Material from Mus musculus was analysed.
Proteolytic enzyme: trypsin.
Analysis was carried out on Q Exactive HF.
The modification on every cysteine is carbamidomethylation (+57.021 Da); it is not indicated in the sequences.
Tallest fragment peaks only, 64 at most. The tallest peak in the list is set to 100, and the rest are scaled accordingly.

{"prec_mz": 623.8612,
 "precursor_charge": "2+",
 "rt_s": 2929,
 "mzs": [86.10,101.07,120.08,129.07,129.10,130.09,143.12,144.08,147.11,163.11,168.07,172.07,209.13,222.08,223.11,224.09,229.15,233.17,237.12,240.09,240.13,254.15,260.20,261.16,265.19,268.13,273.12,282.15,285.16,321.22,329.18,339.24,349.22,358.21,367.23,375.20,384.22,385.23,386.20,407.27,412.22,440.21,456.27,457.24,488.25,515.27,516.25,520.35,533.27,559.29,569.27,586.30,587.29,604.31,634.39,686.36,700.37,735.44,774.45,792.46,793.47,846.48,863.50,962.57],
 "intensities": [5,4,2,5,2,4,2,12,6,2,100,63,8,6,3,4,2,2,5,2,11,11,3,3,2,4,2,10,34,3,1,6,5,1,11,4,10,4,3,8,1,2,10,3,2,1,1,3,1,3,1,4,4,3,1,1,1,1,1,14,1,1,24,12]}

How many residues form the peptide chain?
11 residues long.

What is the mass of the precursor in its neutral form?
In daltons, 1245.708, from (m/z − 1.00728) × 2.

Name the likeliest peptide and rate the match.
(+43.01)-QIVAGTNLFIK, 90%

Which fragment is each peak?
Imm-L/I: 86.10
Imm-Q: 101.07
Imm-F: 120.08
AG internal: 129.07
y1-H2O: 129.10
y1-NH3: 130.09
a1: 144.08
y1: 147.11
b1: 172.07
LF-CO internal: 233.17
y2: 260.20
LF internal: 261.16
b2-NH3: 268.13
GTN internal: 273.12
b2: 285.16
TNL internal: 329.18
NLF internal: 375.20
b3: 384.22
GTNL internal: 386.20
y3: 407.27
y4: 520.35
y5: 634.39
y6: 735.44
y7-H2O: 774.45
y7: 792.46
y8-NH3: 846.48
y8: 863.50
y9: 962.57

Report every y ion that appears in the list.
y1, y2, y3, y4, y5, y6, y7, y8 and y9.

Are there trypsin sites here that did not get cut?
None.